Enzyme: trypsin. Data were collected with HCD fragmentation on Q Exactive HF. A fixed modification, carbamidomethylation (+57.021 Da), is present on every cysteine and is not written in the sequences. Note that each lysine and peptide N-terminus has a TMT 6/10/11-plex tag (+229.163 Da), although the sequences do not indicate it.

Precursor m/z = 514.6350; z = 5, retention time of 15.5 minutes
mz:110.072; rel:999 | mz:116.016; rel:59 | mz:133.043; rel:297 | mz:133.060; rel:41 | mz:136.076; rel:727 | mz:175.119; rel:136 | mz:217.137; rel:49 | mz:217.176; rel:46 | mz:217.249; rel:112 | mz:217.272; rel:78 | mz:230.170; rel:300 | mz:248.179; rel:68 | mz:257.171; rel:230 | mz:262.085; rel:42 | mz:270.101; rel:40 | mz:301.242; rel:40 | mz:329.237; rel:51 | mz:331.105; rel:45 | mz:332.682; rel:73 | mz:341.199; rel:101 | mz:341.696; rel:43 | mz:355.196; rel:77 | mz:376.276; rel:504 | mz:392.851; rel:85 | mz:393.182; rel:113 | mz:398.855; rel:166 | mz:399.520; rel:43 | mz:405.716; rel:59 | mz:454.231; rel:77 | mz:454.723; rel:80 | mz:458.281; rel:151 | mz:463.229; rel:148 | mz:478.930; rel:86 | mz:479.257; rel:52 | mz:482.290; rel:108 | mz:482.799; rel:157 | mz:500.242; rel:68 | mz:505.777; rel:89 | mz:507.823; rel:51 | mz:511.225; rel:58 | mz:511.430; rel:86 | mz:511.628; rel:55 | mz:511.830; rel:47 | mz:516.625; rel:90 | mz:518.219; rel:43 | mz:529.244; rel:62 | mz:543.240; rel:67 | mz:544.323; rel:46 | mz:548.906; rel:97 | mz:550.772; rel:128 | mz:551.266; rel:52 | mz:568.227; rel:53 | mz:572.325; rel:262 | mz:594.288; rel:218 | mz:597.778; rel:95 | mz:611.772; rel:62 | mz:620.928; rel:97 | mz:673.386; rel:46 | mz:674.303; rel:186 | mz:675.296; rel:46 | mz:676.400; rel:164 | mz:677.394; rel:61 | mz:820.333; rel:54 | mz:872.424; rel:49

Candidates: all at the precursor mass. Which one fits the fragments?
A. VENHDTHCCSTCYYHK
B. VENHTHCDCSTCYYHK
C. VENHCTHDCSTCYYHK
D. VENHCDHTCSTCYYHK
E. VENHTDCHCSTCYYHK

E, peptide VENHTDCHCSTCYYHK.

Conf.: 99%
Peak labels: imm. H = 110.072; imm. Y = 136.076; y1 = 376.276; tag ion = 230.170; imm. C(cam) = 133.043; b3 = 572.325; y2^2+ = 257.171; y7^2+ = 594.288; y8^2+ = 674.303; y3 = 676.400; b2 = 458.281; b6^2+ = 463.229; y6^2+ = 550.772; y10^3+ = 548.906; y12^3+ = 620.928; prec-NH3^5+ iso1 = 511.430; b6-NH3^2+ = 454.723; b6-H2O^2+ = 454.231; b4^2+ = 355.196; y5^2+ = 500.242; b7^2+ = 543.240; b8^2+ = 611.772; b5^2+ = 405.716; prec-NH3^5+ = 511.225; prec-NH3^5+ iso2 = 511.628; b1 = 329.237; prec-NH3^5+ iso3 = 511.830; a3 = 544.323; int(TC) = 262.085; a1 = 301.242